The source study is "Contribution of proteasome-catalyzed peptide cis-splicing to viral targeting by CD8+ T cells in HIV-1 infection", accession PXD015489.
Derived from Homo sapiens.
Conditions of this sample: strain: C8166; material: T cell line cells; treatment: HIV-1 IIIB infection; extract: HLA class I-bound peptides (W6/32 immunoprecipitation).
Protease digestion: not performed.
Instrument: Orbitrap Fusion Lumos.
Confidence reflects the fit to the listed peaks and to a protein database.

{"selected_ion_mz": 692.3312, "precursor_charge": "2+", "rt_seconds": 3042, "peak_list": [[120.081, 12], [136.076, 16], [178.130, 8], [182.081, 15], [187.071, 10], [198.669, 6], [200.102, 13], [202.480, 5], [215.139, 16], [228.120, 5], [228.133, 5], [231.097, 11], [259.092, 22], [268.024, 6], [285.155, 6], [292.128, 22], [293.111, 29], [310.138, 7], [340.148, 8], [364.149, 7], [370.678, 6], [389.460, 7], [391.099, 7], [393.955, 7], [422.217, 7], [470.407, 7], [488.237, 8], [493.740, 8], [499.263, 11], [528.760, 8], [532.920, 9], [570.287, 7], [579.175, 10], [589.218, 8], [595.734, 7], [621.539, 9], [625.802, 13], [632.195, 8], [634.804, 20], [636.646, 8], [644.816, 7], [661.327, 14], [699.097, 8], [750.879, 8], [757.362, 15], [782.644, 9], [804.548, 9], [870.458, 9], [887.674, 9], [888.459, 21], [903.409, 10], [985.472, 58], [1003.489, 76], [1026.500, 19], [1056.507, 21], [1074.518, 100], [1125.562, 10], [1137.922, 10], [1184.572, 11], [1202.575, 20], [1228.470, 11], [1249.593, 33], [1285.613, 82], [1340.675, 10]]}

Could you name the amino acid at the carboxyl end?
That is tyrosine (Y).

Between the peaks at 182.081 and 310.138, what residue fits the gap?
Difference 128.057, in line with glutamine (Q) (residue mass 128.059).

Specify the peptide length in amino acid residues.
Its length is 11 residues.

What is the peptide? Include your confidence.
EEVFRNLDAQY
ID confidence: 99%

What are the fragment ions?
y_1+ 182.081
y_2+ 310.138
y_8+ 1026.500
y_9+ 1125.562
b_2+ 259.092
b_5+ 661.327
b_7+ 888.459
b_8+ 1003.489
b_9+ 1074.518
b_10+ 1202.575
y_2-H2O+ 292.128
y_2-NH3+ 293.111
y_3-NH3+ 364.149
b_3-H2O+ 340.148
b_6-H2O+ 757.362
b_8-H2O+ 985.472
b_9-H2O+ 1056.507
b_9-H2O++ 528.760
b_10-H2O+ 1184.572
a_2+ 231.097
int(DA) 187.071
int(AQ) 200.102
int(NL) 228.133
int(RNLD) 499.263
imm(F) 120.081
imm(Y) 136.076

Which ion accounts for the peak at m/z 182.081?
The identity of the m/z 182.081 peak is y_1+: the last residue (Y), charge 1+.

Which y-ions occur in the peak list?
y1, y2, y8 and y9.

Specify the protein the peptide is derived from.
Arginine/serine-rich coiled-coil protein 2 (RSRC2, Q7L4I2), residues 397 to 407.

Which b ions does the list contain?
b2, b5, b7, b8, b9 and b10.